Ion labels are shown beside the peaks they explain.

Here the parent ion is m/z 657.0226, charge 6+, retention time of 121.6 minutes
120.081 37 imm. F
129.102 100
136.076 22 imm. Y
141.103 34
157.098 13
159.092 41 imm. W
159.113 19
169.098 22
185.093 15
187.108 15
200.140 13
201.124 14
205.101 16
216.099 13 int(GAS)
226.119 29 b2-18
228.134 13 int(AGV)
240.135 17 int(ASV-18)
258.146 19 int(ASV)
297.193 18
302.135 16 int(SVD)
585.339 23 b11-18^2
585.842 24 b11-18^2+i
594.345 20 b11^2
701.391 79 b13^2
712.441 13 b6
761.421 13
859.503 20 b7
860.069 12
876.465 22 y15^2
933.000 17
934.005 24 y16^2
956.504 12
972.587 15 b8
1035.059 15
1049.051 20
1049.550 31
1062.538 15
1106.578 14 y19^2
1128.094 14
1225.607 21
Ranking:
1. DKKLNLFIGASVDPAGVTMIDAVKIYGKTKEQFGWP - low, 60%

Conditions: Protease used: Asp-N. For these measurements the instrument was Orbitrap Exploris 480 and fragmentation was done by HCD.